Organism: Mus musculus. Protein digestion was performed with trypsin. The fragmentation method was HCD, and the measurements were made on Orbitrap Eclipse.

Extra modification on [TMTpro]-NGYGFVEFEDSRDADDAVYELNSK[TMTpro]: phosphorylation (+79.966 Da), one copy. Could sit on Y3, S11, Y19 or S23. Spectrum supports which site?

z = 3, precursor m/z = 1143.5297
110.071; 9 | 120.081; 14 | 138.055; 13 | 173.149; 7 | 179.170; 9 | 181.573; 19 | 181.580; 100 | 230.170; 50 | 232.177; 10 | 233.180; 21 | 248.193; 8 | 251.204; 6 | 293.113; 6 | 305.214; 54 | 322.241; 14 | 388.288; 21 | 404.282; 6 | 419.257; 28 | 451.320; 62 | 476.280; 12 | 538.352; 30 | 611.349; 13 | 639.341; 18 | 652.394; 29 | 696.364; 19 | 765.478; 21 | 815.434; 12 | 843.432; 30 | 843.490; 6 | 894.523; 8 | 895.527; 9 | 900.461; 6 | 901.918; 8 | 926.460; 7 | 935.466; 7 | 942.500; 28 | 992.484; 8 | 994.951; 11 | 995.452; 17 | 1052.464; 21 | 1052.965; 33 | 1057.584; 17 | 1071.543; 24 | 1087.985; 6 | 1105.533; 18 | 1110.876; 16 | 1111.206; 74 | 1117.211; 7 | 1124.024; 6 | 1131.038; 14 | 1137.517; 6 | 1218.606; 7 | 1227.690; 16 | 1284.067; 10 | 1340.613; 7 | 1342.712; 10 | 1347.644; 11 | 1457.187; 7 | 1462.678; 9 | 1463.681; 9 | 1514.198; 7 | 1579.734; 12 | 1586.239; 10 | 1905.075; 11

Localized to S11: [TMTpro]-NGYGFVEFEDS[Phospho]RDADDAVYELNSK[TMTpro]. The observation of b5 at 843.432, b6 at 942.500 and b7 at 1071.543 is consistent with S11 and inconsistent with Y3. y6 at 1057.584, y8 at 1227.690 and y9 at 1342.712 will fit S11 but will not fit Y19. Ion evidence (y2 at 538.352, y3 at 652.394 and y4 at 765.478) fits S11, not S23.

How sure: 99%
Fragment matches: 120.081 -> imm. F | 293.113 -> internal YE | 305.214 -> intact tag | 419.257 -> b1 | 451.320 -> y1 | 476.280 -> b2 | 538.352 -> y2 | 611.349 -> a3 | 639.341 -> b3 | 652.394 -> y3 | 696.364 -> b4 | 765.478 -> y4 | 815.434 -> a5 | 843.432 -> b5 | 894.523 -> y5 | 900.461 -> y13++ | 901.918 -> b13-H3PO4++ | 942.500 -> b6 | 992.484 -> y15-H3PO4++ | 994.951 -> b15-H3PO4++ | 995.452 -> b15-H3PO4++ M+1 | 1052.464 -> b16-H3PO4++ | 1052.965 -> b16-H3PO4++ M+1 | 1057.584 -> y6 | 1071.543 -> b7 | 1087.985 -> b17-H3PO4++ | 1110.876 -> parent-H3PO4+++ | 1218.606 -> b8 | 1227.690 -> y8 | 1342.712 -> y9 | 1347.644 -> b9 | 1462.678 -> b10 | 1463.681 -> b10 M+1